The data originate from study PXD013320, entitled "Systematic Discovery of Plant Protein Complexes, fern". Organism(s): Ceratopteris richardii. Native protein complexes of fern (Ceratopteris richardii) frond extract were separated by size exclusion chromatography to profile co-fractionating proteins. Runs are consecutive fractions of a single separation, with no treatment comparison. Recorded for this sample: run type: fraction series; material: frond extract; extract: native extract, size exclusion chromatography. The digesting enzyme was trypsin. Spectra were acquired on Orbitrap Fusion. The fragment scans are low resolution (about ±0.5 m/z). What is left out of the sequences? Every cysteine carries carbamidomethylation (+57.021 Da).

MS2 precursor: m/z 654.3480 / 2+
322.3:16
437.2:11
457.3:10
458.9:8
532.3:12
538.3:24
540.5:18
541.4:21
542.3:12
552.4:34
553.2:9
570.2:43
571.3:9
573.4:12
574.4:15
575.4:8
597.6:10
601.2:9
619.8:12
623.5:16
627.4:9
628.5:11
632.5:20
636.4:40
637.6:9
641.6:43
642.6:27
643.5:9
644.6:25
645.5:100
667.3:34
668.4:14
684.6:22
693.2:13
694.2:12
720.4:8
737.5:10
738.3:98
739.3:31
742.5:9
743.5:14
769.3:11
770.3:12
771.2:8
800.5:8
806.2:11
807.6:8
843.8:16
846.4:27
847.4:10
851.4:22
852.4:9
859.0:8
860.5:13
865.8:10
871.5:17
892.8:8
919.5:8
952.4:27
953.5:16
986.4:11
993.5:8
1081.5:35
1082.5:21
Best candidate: LLETLAETDFR
Certainty: 0.99
Next best: none in contention
Modifications: none | Elemental formula: C58H94N14O20 | Mass error: +3.5 ppm | Matched intensity: 52% | Bond coverage: 8 of 10 | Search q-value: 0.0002 | Protein match: NADP-dependent oxidoreductase domain-containing protein (KP509_09G086000, A0A8T2U6H5) | Residues: 219-229 | Neutral mass: 1306.681 Da
Fragment assignments:
322.3:16 = y2+
437.2:11 = y3+
457.3:10 = b4+
458.9:8 = unassigned
532.3:12 = unassigned
538.3:24 = y4+
540.5:18 = unassigned
541.4:21 = y9++
542.3:12 = unassigned
552.4:34 = b5-H2O+
553.2:9 = b5-H2O+ 13C
570.2:43 = b5+
571.3:9 = b5+ 13C
573.4:12 = unassigned
574.4:15 = unassigned
575.4:8 = unassigned
597.6:10 = unassigned
601.2:9 = unassigned
619.8:12 = unassigned
623.5:16 = unassigned
627.4:9 = unassigned
628.5:11 = unassigned
632.5:20 = unassigned
636.4:40 = unassigned
637.6:9 = unassigned
641.6:43 = unassigned
642.6:27 = unassigned
643.5:9 = unassigned
644.6:25 = unassigned
645.5:100 = parent-H2O++
667.3:34 = y5+
668.4:14 = y5+ 13C
684.6:22 = unassigned
693.2:13 = unassigned
694.2:12 = unassigned
720.4:8 = y6-H2O+
737.5:10 = unassigned
738.3:98 = y6+
739.3:31 = y6+ 13C
742.5:9 = unassigned
743.5:14 = unassigned
769.3:11 = unassigned
770.3:12 = unassigned
771.2:8 = unassigned
800.5:8 = unassigned
806.2:11 = unassigned
807.6:8 = unassigned
843.8:16 = unassigned
846.4:27 = unassigned
847.4:10 = unassigned
851.4:22 = y7+
852.4:9 = y7+ 13C
859.0:8 = unassigned
860.5:13 = unassigned
865.8:10 = unassigned
871.5:17 = b8+
892.8:8 = unassigned
919.5:8 = unassigned
952.4:27 = y8+
953.5:16 = y8+ 13C
986.4:11 = b9+
993.5:8 = unassigned
1081.5:35 = y9+
1082.5:21 = y9+ 13C